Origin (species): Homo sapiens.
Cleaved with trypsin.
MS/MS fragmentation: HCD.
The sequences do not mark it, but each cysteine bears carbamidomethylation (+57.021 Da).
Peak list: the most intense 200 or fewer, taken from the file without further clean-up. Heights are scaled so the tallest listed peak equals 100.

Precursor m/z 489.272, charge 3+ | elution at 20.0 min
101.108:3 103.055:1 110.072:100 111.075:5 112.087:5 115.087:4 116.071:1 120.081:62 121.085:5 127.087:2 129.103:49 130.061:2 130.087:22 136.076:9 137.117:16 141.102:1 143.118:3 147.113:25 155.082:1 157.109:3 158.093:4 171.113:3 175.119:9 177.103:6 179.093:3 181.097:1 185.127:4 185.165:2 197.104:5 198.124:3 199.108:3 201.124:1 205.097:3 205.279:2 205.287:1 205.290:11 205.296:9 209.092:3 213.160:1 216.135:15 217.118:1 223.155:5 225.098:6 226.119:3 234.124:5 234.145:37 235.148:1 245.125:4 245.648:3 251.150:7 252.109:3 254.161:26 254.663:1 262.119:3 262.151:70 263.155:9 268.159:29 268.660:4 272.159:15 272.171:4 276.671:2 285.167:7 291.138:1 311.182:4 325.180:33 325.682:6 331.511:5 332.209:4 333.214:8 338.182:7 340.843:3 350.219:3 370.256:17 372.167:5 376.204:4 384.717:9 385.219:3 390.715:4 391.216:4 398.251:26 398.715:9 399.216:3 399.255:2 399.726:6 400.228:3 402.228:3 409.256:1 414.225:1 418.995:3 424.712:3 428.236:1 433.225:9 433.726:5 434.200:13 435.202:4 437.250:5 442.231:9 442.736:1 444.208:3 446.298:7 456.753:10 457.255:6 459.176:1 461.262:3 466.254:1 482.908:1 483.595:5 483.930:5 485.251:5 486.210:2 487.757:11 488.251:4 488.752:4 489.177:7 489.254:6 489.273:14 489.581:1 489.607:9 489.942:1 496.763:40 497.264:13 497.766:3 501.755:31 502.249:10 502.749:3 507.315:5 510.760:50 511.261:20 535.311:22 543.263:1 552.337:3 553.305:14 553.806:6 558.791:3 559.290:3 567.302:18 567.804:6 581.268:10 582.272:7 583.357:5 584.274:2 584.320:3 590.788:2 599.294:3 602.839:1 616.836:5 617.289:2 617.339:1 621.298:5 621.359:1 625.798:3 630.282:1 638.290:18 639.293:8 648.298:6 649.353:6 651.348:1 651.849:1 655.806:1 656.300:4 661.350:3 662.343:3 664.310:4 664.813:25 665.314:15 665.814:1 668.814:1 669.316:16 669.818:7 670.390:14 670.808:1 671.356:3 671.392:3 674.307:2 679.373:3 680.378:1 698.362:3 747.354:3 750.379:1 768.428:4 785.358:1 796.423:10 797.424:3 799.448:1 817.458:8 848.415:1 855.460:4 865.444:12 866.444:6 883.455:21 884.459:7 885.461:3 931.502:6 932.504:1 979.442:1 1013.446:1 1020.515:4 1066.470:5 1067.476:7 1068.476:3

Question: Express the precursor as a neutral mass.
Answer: 1464.794 Da, i.e. (m/z − 1.00728) × 3.

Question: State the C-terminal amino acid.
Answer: Lysine, written K.

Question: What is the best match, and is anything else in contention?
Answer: {"RQIHNFSHLVSK": "secure"}

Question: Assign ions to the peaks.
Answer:
110.072	H immonium
120.081	F immonium
510.760	b8²⁺
129.103	y1-H2O
234.145	y2
325.180	b5²⁺
501.755	b8-H2O²⁺
268.159	b4²⁺
398.251	b3
147.113	y1
535.311	b4
130.087	y1-NH3
883.455	b7
511.261	b8²⁺ 13C
567.302	b9²⁺
370.256	a3
216.135	y2-H2O
489.273	p³⁺
670.390	y6
865.444	b7-H2O
796.423	b6
502.249	b8-NH3²⁺
442.231	b7²⁺
398.715	b6²⁺
489.607	p³⁺ 13C
433.225	b7-H2O²⁺
817.458	y7
333.214	y3
338.182	internal SHL
285.167	b2
884.459	b7 13C
251.150	internal IH
446.298	y4
325.682	b5²⁺ 13C
567.804	b9²⁺ 13C
225.098	internal SH
649.353	b5
866.444	b7-H2O 13C
931.502	y8
121.085	F immonium 13C
483.595	p-NH3³⁺
507.315	a4
234.124	internal NF-CO
372.167	internal FSH
112.087	R-NH3 immonium
583.357	y5
197.104	internal SH-CO
433.726	b7-H2O²⁺ 13C
223.155	internal IH-CO
111.075	H immonium 13C
616.836	b10²⁺
483.930	p-NH3³⁺ 13C
437.250	internal SHLV
485.251	internal FSHL
268.660	b4²⁺ 13C
1020.515	b8
768.428	a6
855.460	a7
101.108	K immonium
399.216	b6²⁺ 13C
262.119	internal NF
558.791	b9-NH3²⁺
252.109	internal HN
502.749	b8-NH3²⁺ 13C
559.290	b9-NH3²⁺ 13C
797.424	b6 13C
350.219	internal HLV
885.461	b7 13C2
671.392	y6 13C
399.255	b3 13C
185.165	internal LV-CO
486.210	internal HNFS
932.504	y8 13C
466.254	y8²⁺
213.160	internal LV
651.348	b11-H2O²⁺
217.118	y2-NH3
617.339	b10²⁺ 13C
235.148	y2 13C
621.359	a5
489.942	p³⁺ 13C2
799.448	y7-H2O
442.736	b7²⁺ 13C
651.849	b11-H2O²⁺ 13C

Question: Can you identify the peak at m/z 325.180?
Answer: Identity of m/z 325.180: b5²⁺ - the first 5 residues (RQIHN), charge 2+.

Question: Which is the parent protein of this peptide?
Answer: Large subunit GTPase 1 homolog (LSG1, Q9H089), residues 355 to 366.

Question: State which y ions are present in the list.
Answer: y1, y2, y3, y4, y5, y6, y7 and y8.